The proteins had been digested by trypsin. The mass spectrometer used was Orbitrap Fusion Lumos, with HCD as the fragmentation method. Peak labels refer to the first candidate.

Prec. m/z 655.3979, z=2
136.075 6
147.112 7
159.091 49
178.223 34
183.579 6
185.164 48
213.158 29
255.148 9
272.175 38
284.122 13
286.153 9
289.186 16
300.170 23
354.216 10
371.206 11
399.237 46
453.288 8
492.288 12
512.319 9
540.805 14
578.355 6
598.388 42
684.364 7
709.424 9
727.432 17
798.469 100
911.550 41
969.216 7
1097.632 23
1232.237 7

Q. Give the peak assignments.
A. 798.469 (y8); 159.091 (immonium W); 185.164 (a2); 399.237 (b3); 598.388 (y6); 911.550 (y9); 272.175 (internal WL-CO); 213.158 (b2); 1097.632 (y10); 300.170 (internal WL); 727.432 (y7); 289.186 (y3); 540.805 (y10-NH3²⁺); 371.206 (internal WLA); 512.319 (b4); 709.424 (y7-H2O); 286.153 (internal VW); 147.112 (y1)

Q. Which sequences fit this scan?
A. IVWLAEPLVAAK
Confidence: 99%

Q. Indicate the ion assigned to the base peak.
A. For m/z 798.469, the assignment is y8: the last 8 residues (AEPLVAAK), charge 1+.

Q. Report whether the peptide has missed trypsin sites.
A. None were missed.

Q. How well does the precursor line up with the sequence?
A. Error in ppm: +0.5 (calculated m/z 655.3976).